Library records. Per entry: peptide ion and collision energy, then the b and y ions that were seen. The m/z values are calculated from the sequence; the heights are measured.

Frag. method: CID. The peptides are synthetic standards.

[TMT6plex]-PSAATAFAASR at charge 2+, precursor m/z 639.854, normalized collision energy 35
262.151 = 10 = y2
327.223 = 3 = b1
333.188 = 6 = y3
404.225 = 15 = y4
414.255 = 50 = b2
476.746 = 11 = y10++
485.292 = 65 = b3
551.294 = 23 = y5
556.329 = 47 = b4
622.331 = 66 = y6
657.377 = 32 = b5
723.378 = 60 = y7
728.414 = 90 = b6
794.416 = 100 = y8
865.453 = 71 = y9
875.482 = 81 = b7
946.520 = 76 = b8
952.485 = 35 = y10
1017.557 = 71 = b9
1104.589 = 71 = b10

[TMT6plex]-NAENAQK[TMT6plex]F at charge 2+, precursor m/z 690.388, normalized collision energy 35
344.213 = 24 = b1
415.250 = 17 = b2
523.344 = 26 = y2
544.293 = 39 = b3
607.848 = 100 = b7++
651.403 = 19 = y3
658.336 = 33 = b4
722.440 = 21 = y4
729.373 = 18 = b5
836.483 = 49 = y5
857.431 = 26 = b6
965.525 = 27 = y6
1036.562 = 38 = y7

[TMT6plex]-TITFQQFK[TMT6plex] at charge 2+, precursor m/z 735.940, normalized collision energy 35
331.218 = 84 = b1
376.276 = 100 = y1
390.234 = 2 = y4++
444.302 = 77 = b2
463.768 = 4 = y5++
523.344 = 88 = y2
545.350 = 80 = b3
651.403 = 53 = y3
692.418 = 47 = b4
779.461 = 62 = y4
820.477 = 36 = b5
926.530 = 46 = y5
948.535 = 31 = b6
1027.577 = 65 = y6
1095.604 = 24 = b7
1140.661 = 19 = y7

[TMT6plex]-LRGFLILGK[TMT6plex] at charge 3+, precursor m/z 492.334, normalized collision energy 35
250.181 = 4 = b2++
273.694 = 3 = y3++
278.692 = 4 = b3++
330.236 = 2 = y4++
343.254 = 3 = b1
352.226 = 5 = b4++
376.276 = 34 = y1
386.778 = 4 = y5++
408.768 = 31 = b5++
433.297 = 83 = y2
460.313 = 3 = y6++
465.310 = 39 = b6++
499.355 = 2 = b2
521.852 = 22 = b7++
546.381 = 59 = y3
550.363 = 8 = b8++
556.377 = 1 = b3
566.874 = 1 = y8++
659.465 = 100 = y4
703.445 = 2 = b4
772.549 = 3 = y5
816.529 = 12 = b5
929.613 = 12 = b6
976.639 = 2 = y7
1042.698 = 2 = b7

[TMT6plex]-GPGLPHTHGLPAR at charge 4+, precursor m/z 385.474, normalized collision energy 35
172.108 = 11 = y3++
175.119 = 3 = y1
246.156 = 3 = y2
287.192 = 1 = b1
325.690 = 2 = y6++
329.182 = 77 = y9+++
343.209 = 63 = y3
361.868 = 21 = b9+++
366.877 = 3 = y10+++
376.214 = 8 = y7++
394.734 = 1 = b6++
399.563 = 39 = b10+++
431.914 = 2 = b11+++
441.266 = 43 = b3
445.258 = 12 = b7++
456.293 = 2 = y4
493.270 = 100 = y9++
513.314 = 6 = y5
542.298 = 31 = b9++
554.350 = 25 = b4
578.323 = 1 = y11++
598.841 = 16 = b10++
650.373 = 1 = y6
751.421 = 2 = y7

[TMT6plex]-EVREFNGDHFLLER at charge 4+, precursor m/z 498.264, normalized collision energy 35
175.119 = 6 = y1
304.162 = 4 = y2
307.695 = 1 = b3++
339.203 = 8 = y5++
359.213 = 24 = b1
372.216 = 1 = b4++
407.732 = 22 = y6++
417.246 = 50 = y3
438.553 = 68 = b9+++
445.750 = 1 = b5++
458.281 = 2 = b2
459.558 = 2 = y11+++
465.246 = 2 = y7++
487.576 = 28 = b10+++
493.756 = 7 = y8++
525.270 = 18 = b11+++
530.330 = 74 = y4
531.282 = 23 = b7++
544.615 = 64 = y13+++
550.778 = 2 = y9++
562.965 = 5 = b12+++
588.796 = 100 = b8++
605.979 = 17 = b13+++
624.312 = 3 = y10++
657.325 = 72 = b9++
677.398 = 29 = y5
688.833 = 2 = y11++
730.860 = 5 = b10++
787.402 = 2 = b11++

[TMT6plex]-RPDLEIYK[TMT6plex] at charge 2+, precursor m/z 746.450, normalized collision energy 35
376.276 = 18 = y1
386.271 = 25 = b1
483.324 = 2 = b2
505.292 = 7 = y6++
539.339 = 18 = y2
553.818 = 1 = y7++
558.816 = 2 = b7++
598.351 = 84 = b3
652.423 = 24 = y3
711.435 = 8 = b4
781.466 = 9 = y4
840.478 = 19 = b5
894.550 = 100 = y5
953.562 = 6 = b6
1009.577 = 2 = y6
1106.630 = 57 = y7
1116.625 = 10 = b7

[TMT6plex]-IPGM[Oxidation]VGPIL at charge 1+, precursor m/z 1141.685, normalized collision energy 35
343.254 = 3 = b1
399.260 = 2 = y4
497.328 = 2 = b3
498.329 = 3 = y5
644.364 = 7 = b4
645.364 = 2 = y6
743.432 = 15 = b5
799.438 = 100 = y8
800.454 = 16 = b6
897.507 = 3 = b7
1010.591 = 24 = b8

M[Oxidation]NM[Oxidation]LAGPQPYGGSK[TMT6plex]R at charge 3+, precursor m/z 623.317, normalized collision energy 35
262.086 = 4 = b2
367.230 = 3 = y5++
409.121 = 9 = b3
448.761 = 1 = y6++
497.288 = 16 = y7++
522.205 = 8 = b4
532.377 = 1 = y2
561.317 = 4 = y8++
593.242 = 20 = b5
609.843 = 23 = y9++
638.354 = 100 = y10++
650.264 = 2 = b6
673.873 = 72 = y11++
730.415 = 48 = y12++
733.452 = 1 = y5
747.316 = 2 = b7
803.932 = 20 = y13++
847.416 = 3 = b14++
860.954 = 2 = y14++
875.375 = 2 = b8
993.568 = 1 = y7